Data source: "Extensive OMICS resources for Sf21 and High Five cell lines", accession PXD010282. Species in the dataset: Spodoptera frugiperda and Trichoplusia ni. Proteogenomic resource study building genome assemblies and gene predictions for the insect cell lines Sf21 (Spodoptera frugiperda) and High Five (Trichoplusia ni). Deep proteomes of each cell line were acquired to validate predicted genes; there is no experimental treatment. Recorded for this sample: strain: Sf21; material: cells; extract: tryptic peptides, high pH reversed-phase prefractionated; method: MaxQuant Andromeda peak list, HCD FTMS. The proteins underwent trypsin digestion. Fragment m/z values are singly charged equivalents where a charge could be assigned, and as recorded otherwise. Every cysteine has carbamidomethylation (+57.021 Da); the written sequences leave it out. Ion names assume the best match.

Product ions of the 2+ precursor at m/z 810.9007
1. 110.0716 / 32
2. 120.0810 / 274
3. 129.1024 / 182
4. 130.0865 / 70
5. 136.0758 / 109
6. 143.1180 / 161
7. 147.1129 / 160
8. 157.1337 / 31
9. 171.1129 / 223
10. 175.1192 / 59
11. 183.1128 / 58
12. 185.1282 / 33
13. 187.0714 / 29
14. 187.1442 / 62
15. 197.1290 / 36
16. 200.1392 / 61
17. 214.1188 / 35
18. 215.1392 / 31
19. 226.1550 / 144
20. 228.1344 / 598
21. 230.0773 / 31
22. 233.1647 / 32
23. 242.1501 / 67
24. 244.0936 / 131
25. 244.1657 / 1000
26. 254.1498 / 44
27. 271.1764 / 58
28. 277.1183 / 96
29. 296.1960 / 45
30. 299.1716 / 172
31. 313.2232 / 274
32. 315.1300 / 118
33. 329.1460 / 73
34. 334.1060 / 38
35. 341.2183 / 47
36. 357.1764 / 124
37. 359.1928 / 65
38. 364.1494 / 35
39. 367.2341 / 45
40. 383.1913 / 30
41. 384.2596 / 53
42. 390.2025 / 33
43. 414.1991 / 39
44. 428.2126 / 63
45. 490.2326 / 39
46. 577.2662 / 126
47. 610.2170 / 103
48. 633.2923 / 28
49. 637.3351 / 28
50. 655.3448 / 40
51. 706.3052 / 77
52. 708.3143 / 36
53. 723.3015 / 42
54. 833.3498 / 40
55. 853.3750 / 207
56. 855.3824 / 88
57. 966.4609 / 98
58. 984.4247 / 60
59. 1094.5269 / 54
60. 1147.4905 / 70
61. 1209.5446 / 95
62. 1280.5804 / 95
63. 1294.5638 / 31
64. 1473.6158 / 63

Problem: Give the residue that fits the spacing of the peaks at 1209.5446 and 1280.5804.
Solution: The gap equals 71.0358 and corresponds to alanine (A), which has a residue mass of 71.0371.

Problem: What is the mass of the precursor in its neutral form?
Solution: 1619.787 Da, found by subtracting 1.00728 from the m/z and multiplying the difference by 2.

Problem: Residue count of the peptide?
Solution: It contains 15 residues.

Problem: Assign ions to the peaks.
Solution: 147.1129: y1 +K, 244.1657: y2 +P, 359.1928: y3 +D, 490.2326: y4 +M, 577.2662: y5 +S, 706.3052: y6 +E, 853.3750: y7 +F, 966.4609: y8 +I, 1094.5269: y9 +Q, 1209.5446: y10 +D, 1280.5804: y11 +A, 171.1129: b2 +LG, 228.1344: b3 +G, 341.2183: b4 +L, 655.3448: b7 +ADQ, 129.1024: y1-H2O, 130.0865: y1-NH3, 226.1550: y2-H2O, 637.3351: b7-H2O, 143.1180: a2, 200.1392: a3, 313.2232: a4, 157.1337: int LA-CO, 185.1282: int LA, 187.0714: int AD, 242.1501: int QI, 244.0936: int DQ, 277.1183: int FE, 299.1716: int GGLA, 315.1300: int ADQ, 334.1060: int SMD, 357.1764: int DQI, 364.1494: int FES, 390.2025: int IFE, 428.2126: int LADQ, 120.0810: imm(F)

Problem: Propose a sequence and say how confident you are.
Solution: {"LGGLADQIFESMDPK": "secure"}